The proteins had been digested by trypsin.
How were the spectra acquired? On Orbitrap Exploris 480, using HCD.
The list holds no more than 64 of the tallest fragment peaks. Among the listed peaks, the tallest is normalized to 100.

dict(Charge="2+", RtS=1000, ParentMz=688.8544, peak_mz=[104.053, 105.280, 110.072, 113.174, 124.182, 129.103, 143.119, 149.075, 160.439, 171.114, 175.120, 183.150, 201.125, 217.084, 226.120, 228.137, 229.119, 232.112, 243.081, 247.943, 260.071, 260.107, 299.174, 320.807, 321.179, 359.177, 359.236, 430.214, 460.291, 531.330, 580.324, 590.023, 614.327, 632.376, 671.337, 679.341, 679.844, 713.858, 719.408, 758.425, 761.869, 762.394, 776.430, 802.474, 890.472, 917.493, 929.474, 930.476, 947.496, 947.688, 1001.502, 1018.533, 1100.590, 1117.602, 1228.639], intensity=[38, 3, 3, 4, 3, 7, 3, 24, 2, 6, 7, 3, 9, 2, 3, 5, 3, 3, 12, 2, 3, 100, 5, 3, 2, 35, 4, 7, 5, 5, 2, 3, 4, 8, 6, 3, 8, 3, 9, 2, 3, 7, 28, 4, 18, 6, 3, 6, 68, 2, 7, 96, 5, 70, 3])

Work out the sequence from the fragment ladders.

The precursor ion at m/z 688.8544 carries charge 2+, so its neutral mass is 1375.694 Da.

Reading from the C-terminal end, the y series starts at water plus a proton (19.018):
y1 175.120: +156.102 = R
y 460.291: +285.171 = residues not identified by this step
y 531.330: +71.039 = A
y 632.376: +101.046 = T
y 719.408: +87.032 = S
y 776.430: +57.022 = G
y 890.472: +114.042 = N
y 947.496: +57.024 = G
y 1018.533: +71.037 = A
y 1117.602: +99.069 = V
MH+ minus the last y ion: 259.10 = possibly C + R, or M + Q

Series: b; read from: N-terminus; start: a proton (1.007):
b2 260.107: +259.100 = possibly C + R, or M + Q
b3 359.177: +99.070 = V
b4 430.214: +71.037 = A

Partial sequence: {259.100}VAGNGSTA{285.171}R.

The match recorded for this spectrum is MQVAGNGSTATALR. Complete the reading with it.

The gap of 259.100 is MQ, calculated 259.099.
The gap of 285.171 is TAL, calculated 285.169.
Whole peptide: calculated 1375.688 Da, measured 1375.694.

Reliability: firm
Peak assignments:
* 175.120 = y1
* 460.291 = y4
* 531.330 = y5
* 632.376 = y6
* 719.408 = y7
* 776.430 = y8
* 890.472 = y9
* 947.496 = y10
* 1018.533 = y11
* 1117.602 = y12
* 260.107 = b2
* 359.177 = b3
* 430.214 = b4
* 758.425 = y8-H2O
* 930.476 = y10-NH3
* 1001.502 = y11-NH3
* 1228.639 = y13-NH3
* 614.327 = y13-H2O++
* 243.081 = b2-NH3
* 232.112 = a2
* 679.844 = p-H2O++
* 143.119 = int(VA-CO)
* 171.114 = int(VA)
* 228.137 = int(QV)
* 299.174 = int(QVA)
* 104.053 = immonium M